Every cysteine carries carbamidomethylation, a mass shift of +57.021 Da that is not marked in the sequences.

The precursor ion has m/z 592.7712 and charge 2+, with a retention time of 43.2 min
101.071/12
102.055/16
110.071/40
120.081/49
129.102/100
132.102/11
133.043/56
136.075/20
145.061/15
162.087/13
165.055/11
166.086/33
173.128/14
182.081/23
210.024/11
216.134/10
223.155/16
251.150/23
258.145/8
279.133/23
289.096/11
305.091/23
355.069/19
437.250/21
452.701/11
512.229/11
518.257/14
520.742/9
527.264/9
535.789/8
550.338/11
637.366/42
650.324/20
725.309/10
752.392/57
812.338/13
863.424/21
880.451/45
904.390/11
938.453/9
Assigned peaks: {"182.081": "y1", "437.250": "y3", "550.338": "y4", "637.366": "y5", "752.392": "y6", "880.451": "y7", "520.742": "y8^2", "145.061": "b2", "305.091": "b3", "904.390": "b8", "452.701": "b8^2", "863.424": "y7-NH3", "512.229": "y8-NH3^2", "101.071": "immonium Q", "133.043": "immonium C(cam)", "136.075": "immonium Y"}
Shortlist: {"SGCQDSLRVY": "99%"}
PTMs: only the fixed ones; Elemental formula: C48H77N15O18S; Bond coverage: 8 of 9; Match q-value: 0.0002; Source protein: Katanin p80 WD40 repeat-containing subunit B1 (KATNB1, Q9BVA0); Taxon: Homo sapiens; Neutral mass: 1183.528 Da; Residues whose order the peaks leave open: S1-G2

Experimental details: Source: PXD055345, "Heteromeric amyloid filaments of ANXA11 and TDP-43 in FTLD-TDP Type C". This sample is of Homo sapiens origin. Experimental condition: material: prefrontal cortex, sarkosyl-insoluble filament extract; clinical group: FTLD-TDP type C; extract: sarkosyl-insoluble, chymotrypsin digest; fraction: 1. Proteolysis was carried out with chymotrypsin. Run on Q Exactive Plus, fragmented with HCD.